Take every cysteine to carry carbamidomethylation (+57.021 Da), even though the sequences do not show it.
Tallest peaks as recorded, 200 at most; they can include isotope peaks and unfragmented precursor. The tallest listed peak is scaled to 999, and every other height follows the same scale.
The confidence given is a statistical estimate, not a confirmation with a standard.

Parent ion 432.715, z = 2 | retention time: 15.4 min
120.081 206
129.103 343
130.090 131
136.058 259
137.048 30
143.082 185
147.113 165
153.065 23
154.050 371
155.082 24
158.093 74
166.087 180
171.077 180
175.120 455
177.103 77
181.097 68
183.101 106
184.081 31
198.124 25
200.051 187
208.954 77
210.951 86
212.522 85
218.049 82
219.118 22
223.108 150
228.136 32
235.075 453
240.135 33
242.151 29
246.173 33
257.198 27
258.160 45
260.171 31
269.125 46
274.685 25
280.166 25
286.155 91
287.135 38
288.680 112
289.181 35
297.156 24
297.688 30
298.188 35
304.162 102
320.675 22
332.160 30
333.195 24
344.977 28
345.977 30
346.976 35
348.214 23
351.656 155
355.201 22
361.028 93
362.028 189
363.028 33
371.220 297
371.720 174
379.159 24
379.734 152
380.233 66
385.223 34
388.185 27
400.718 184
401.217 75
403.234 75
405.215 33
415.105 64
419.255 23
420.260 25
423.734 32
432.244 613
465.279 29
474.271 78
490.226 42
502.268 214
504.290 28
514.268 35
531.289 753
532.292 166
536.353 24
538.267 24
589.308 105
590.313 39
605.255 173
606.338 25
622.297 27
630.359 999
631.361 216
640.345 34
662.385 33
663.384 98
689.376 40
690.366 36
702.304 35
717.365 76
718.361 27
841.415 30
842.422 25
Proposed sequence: SM(ox)VGAVER - almost certain
PTMs: oxidation on M2; Molecular formula: C34H61N11O13S; Calculated monoisotopic mass: 863.4171 Da; Matched intensity: 37%; Bond coverage: 6 of 7; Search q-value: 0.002; Source protein: Ribosome-recycling factor (frr, Q57CY0); Neutral mass: 863.415 Da; Residues whose order the peaks leave open: S1-M2
Annotation:
- 158.093: y1-NH3
- 171.077: b2-CH4SO
- 175.120: y1
- 228.136: internal VGA
- 235.075: b2
- 286.155: y2-H2O
- 287.135: y2-NH3
- 304.162: y2
- 385.223: y3-H2O
- 400.718: precursor-CH4SO(2+)
- 401.217: precursor-CH4SO(2+) M+1
- 403.234: y3
- 474.271: y4
- 514.268: y5-NH3
- 531.289: y5
- 532.292: y5 M+1
- 630.359: y6
- 631.361: y6 M+1

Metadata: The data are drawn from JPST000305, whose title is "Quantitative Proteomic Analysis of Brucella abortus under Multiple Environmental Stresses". Sample species: Brucella abortus. Conditions of this sample: strain: 104-M; material: cells. Enzyme: trypsin. What were the spectra measured on? Q Exactive.